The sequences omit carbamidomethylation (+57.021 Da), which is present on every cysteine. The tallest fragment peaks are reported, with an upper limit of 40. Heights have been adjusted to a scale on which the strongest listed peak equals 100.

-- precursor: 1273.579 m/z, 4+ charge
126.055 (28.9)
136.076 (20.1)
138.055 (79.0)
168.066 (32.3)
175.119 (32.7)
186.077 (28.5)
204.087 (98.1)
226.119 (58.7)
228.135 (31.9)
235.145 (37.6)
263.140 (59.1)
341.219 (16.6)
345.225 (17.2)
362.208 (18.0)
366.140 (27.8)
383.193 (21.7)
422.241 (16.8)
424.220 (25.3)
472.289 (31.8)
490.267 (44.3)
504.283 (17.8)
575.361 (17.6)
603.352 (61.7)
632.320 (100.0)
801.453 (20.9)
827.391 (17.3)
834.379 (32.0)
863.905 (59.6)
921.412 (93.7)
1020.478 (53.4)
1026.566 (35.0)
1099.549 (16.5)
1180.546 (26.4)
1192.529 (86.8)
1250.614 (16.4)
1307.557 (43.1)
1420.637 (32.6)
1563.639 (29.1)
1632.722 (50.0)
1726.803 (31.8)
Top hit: WLLCVHDNYRNNPFHNFRHCFCVTQMMYSMVWLCGLQEK
Chance of being right: 60%
Competing matches: EESLSEDSADAHRFEMTEFSQALEEIEGQVVENSSVSEFSGENRR 15%; anything else 25%
The evidence is split between these peptides.
Fragment assignments, taking the likeliest candidate:
y10++	632.320
b8-H2O	1020.478
y7++	424.220
imm(Y)	136.076

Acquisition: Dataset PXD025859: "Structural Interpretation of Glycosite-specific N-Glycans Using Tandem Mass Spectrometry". Proteins were subjected to digestion with trypsin. Peptides were fragmented with HCD and the spectra were recorded on Orbitrap Fusion Lumos.